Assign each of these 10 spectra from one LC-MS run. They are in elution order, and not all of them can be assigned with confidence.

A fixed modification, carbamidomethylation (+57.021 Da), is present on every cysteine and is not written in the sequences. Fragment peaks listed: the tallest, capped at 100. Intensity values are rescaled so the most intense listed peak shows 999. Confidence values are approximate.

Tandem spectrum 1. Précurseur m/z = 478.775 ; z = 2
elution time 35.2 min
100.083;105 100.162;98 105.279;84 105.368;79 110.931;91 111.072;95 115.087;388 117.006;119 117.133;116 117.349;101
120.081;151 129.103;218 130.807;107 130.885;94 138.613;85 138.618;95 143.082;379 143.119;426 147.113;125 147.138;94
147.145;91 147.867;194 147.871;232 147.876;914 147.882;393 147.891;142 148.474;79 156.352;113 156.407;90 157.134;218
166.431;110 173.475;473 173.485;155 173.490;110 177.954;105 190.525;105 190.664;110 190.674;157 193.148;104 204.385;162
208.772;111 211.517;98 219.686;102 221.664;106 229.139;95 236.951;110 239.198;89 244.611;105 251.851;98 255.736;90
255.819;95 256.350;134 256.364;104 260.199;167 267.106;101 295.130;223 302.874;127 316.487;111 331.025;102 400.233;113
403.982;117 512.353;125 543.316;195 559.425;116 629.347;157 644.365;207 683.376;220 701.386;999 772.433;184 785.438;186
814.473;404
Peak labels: 147.113 is y1 +K, 260.199 is y2 +L, 543.316 is y5 +GPE, 644.365 is y6 +T, 701.386 is y7 +G, 814.473 is y8 +L, 143.082 is b2 +AA, 129.103 is y1-H2O, 683.376 is y7-H2O, 115.087 is a2
Peptide call: AALGTGPELK
P(correct): 99%
Other candidates: none
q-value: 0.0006
Species: Nitratidesulfovibrio vulgaris

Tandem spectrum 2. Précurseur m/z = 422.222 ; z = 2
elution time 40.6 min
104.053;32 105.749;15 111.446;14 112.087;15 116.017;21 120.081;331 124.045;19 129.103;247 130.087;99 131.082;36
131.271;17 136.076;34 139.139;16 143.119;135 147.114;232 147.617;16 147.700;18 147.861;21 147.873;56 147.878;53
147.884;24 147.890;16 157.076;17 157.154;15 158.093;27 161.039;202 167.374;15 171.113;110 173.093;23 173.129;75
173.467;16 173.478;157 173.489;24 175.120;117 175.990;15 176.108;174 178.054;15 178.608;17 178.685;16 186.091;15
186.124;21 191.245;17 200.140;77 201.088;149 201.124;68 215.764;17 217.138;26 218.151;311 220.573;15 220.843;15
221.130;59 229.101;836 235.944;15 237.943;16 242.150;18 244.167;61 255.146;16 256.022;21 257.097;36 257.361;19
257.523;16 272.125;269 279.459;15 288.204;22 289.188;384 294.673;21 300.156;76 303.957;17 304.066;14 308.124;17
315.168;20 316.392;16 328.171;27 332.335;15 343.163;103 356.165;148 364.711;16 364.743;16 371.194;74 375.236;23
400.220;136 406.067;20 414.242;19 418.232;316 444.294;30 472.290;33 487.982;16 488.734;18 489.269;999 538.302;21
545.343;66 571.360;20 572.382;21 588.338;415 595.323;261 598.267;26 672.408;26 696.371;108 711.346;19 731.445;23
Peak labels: 175.120 is y1 +R, 288.204 is y2 +L, 375.236 is y3 +S, 538.302 is y4 +Y, 595.323 is y5 +G, 696.371 is y6 +T, 158.093 is y1-NH3, 221.130 is a2, 112.087 is Imm-R-NH3, 120.081 is Imm-F, 136.076 is Imm-Y
Peptide call: FTGYSLR
P(correct): 90%
Other candidates: none
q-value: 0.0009
Species: Nitratidesulfovibrio vulgaris

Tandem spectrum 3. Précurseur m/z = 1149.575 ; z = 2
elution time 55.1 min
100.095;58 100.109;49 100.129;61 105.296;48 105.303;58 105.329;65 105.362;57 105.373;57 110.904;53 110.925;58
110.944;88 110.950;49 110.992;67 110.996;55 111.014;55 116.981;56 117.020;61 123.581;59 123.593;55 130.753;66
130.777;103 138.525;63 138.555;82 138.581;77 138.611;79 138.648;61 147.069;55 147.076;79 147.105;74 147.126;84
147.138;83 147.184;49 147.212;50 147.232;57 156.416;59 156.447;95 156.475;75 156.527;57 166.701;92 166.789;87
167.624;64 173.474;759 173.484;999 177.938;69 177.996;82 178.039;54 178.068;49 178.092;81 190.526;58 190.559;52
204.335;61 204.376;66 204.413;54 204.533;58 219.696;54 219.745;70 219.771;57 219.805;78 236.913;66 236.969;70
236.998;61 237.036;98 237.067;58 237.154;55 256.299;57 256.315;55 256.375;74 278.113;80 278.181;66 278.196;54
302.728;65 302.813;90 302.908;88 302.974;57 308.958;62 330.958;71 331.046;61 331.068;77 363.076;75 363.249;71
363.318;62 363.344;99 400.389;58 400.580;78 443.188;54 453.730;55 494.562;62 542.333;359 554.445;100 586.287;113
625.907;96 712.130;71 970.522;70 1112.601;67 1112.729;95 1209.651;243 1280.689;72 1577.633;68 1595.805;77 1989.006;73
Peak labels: 542.333 is y5, 970.522 is y9, 1112.601 is y11 +AA, 1209.651 is y12 +P, 1280.689 is y13 +A, 1595.805 is y16 +ADE, 586.287 is b7-H2O
Peptide call: SGATSTVVADEAPAAVEEAPLQGK
P(correct): 90%
Other candidates: none
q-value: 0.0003
Species: Nitratidesulfovibrio vulgaris

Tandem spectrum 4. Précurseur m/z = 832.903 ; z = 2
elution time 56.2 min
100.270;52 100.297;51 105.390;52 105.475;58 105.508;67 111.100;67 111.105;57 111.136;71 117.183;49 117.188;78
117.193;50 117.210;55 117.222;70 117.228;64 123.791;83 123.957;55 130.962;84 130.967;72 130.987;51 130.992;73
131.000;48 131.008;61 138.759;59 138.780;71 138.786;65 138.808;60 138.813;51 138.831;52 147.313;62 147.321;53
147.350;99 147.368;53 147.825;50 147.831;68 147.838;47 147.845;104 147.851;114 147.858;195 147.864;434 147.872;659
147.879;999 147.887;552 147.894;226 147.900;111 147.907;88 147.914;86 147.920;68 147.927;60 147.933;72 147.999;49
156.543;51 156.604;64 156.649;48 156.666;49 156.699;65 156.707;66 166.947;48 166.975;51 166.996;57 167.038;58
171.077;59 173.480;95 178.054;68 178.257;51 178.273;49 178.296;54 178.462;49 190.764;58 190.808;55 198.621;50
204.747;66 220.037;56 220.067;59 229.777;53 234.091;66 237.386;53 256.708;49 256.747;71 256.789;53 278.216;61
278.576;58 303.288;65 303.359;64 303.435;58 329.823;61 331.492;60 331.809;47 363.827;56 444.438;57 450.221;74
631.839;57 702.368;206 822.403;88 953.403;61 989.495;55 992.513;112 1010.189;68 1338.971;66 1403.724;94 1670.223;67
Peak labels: 450.221 is y4, 822.403 is y7 +VCI, 992.513 is y9 +AV, 1403.724 is y13, 702.368 is y13^2+, 234.091 is a2
Peptide call: CTPSVQAVVCITSDK
P(correct): 90%
Other candidates: none
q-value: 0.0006
Species: Nitratidesulfovibrio vulgaris

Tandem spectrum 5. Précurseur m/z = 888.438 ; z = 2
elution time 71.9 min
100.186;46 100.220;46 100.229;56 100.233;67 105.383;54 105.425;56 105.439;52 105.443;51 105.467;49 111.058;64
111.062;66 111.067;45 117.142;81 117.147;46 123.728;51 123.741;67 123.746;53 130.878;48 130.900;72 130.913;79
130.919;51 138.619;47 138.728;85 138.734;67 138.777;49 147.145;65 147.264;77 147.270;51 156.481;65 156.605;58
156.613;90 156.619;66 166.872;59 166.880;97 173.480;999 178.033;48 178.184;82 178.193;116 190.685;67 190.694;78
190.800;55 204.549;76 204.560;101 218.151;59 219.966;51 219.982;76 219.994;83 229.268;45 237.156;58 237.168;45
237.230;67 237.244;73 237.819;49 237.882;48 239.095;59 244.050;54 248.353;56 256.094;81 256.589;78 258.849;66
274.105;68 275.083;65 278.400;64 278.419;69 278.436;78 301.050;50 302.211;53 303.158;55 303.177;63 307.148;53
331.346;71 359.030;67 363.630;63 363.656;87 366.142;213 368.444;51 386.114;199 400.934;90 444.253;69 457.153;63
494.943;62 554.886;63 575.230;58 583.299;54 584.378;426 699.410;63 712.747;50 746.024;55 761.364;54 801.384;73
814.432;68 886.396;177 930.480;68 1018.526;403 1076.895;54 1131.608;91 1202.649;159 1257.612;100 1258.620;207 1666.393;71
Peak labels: 218.151 is y2 +AK, 584.378 is y6, 699.410 is y7 +D, 814.432 is y8 +D, 1018.526 is y10 +GF, 1131.608 is y11 +L, 1202.649 is y12 +A, 386.114 is b3-H2O, 457.153 is b4-H2O
Peptide call: ENCAVALGFDDPVAVAK
P(correct): 90%
Other candidates: none
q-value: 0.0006
Species: Nitratidesulfovibrio vulgaris

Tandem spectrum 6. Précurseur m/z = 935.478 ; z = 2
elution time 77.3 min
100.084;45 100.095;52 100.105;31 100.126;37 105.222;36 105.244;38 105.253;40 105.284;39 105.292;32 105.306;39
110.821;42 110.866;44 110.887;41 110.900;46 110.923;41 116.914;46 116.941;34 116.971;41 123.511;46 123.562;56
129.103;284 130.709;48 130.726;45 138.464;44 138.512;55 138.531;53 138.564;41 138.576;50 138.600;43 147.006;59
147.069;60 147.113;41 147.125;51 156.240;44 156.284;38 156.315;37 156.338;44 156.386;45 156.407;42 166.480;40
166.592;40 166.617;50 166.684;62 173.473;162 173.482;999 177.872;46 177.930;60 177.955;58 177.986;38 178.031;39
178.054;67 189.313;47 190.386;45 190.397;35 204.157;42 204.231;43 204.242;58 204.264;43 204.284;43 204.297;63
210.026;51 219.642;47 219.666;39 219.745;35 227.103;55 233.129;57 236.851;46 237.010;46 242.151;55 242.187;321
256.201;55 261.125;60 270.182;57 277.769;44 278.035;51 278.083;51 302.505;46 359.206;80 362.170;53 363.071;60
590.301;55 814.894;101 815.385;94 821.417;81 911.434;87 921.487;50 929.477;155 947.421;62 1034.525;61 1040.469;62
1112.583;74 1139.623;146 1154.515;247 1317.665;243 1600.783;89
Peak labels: no ion series assigned
Peptide call: no reliable match

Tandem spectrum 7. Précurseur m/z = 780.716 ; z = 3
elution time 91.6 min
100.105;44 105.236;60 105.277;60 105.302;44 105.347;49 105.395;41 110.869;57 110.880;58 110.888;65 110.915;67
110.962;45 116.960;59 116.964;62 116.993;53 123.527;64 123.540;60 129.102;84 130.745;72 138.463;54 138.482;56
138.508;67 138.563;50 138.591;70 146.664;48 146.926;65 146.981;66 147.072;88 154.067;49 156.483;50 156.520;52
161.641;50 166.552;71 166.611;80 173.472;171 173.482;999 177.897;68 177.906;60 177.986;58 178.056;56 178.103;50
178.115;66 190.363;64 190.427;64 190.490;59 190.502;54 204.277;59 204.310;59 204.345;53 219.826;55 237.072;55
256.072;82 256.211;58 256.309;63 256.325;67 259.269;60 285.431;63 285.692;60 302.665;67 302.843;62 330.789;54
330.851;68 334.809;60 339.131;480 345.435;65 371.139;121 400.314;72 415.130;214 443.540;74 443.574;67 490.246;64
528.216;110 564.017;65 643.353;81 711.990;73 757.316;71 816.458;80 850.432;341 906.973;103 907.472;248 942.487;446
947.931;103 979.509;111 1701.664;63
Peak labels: 490.246 is y4, 942.487 is y9, 850.432 is y17^2+, 906.973 is y18^2+ +L, 415.130 is b4, 528.216 is b5 +I
Peptide call: (pyro)-QGDMILSGEGADIKPGNALPMSR
P(correct): 60%
Other candidates: none

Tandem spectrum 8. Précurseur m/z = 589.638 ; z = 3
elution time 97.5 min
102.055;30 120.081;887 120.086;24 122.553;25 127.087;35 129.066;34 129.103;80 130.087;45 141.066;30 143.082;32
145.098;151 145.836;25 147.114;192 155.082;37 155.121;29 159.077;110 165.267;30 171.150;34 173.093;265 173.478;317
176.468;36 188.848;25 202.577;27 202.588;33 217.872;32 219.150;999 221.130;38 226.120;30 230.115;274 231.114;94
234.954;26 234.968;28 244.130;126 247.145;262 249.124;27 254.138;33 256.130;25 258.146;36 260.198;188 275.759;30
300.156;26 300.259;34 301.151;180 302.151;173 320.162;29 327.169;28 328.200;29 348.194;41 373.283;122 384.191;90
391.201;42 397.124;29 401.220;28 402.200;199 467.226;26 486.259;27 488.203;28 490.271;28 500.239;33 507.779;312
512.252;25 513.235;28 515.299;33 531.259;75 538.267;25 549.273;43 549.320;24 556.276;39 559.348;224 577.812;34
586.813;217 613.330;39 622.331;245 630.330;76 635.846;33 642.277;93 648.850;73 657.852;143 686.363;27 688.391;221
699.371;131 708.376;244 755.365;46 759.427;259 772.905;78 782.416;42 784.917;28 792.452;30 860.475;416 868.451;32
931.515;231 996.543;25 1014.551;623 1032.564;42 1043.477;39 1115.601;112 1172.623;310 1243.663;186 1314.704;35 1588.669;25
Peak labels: no ion series assigned
Peptide call: unidentified

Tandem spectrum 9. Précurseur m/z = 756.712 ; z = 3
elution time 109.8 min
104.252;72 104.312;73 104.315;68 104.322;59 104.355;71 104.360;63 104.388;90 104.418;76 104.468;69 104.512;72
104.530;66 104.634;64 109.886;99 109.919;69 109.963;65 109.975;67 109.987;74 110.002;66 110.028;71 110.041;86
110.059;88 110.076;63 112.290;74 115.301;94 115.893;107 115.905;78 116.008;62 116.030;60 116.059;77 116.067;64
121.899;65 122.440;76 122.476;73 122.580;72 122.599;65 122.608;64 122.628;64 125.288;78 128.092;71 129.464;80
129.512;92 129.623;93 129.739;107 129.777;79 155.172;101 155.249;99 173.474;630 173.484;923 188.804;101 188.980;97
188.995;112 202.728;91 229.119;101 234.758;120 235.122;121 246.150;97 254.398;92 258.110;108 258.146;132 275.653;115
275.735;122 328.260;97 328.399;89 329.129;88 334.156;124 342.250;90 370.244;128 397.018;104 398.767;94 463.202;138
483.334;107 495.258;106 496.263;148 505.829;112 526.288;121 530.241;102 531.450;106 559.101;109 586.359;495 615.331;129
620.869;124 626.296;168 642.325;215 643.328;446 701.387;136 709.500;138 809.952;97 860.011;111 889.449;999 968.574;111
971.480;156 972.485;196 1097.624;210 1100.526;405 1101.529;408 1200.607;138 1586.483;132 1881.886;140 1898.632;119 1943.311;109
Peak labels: 495.258 is y4, 642.325 is y5 +F, 971.480 is y8 +SEL, 1100.526 is y9 +E, 530.241 is b5, 643.328 is b6 +L, 258.146 is y2-NH3, 626.296 is b6-NH3, 615.331 is a6, 1101.529 is y9 isotope
Peptide call: LNCAALPSELVESELFGYQK
P(correct): 90%
Other candidates: none
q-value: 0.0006
Species: Nitratidesulfovibrio vulgaris
Probably mixed in: KAAVILISDGEANVGMDPVTAAK, charge 3, m/z 757.41; its peaks: 370.244 is b4, 586.359 is y6, 701.387 is y7, 709.500 is b7, 889.449 is y9, 968.574 is b10, 1097.624 is b11

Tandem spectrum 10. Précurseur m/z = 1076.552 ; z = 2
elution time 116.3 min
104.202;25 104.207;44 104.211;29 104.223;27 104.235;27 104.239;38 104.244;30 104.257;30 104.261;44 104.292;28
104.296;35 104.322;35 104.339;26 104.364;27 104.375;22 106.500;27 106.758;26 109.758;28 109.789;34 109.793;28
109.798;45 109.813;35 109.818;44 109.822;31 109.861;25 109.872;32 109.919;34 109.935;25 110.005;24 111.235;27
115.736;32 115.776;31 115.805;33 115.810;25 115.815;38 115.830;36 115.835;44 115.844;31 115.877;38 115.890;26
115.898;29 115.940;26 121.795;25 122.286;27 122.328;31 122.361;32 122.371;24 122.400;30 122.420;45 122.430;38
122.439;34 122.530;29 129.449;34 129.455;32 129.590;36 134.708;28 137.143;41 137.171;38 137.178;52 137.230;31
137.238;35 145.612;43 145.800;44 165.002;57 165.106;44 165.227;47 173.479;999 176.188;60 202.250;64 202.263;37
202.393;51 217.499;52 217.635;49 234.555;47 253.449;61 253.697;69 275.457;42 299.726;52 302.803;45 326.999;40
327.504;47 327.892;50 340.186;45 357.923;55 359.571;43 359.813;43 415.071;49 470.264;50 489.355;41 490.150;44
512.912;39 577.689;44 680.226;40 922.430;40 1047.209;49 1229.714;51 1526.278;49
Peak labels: no ion series assigned
Peptide call: not identified

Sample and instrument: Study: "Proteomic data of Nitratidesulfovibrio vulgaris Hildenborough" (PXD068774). Source organism: Nitratidesulfovibrio vulgaris str. Hildenborough. The study examines how the sulfonamide antibiotic sulfamethoxazole (SMX) affects the physiology and proteome of the sulfate-reducing bacterium Nitratidesulfovibrio vulgaris Hildenborough, which transforms SMX anaerobically. Triplicate cultures grown on hydrogen plus acetate with sulfate, with or without 100 µM SMX, and SMX cultures grown with lactate and sulfate were harvested in stationary phase for label-free shotgun proteomics. Sample conditions: strain: Hildenborough DSM 644; material: whole cell pellet; treatment: no sulfamethoxazole; dose: 0 µM; medium: hydrogen, acetate, sulfate; time: day 31, late stationary phase; extract: tryptic digest of crude extract. The proteins were cleaved with trypsin. The measurements used Orbitrap Fusion as the mass spectrometer and HCD for fragmentation.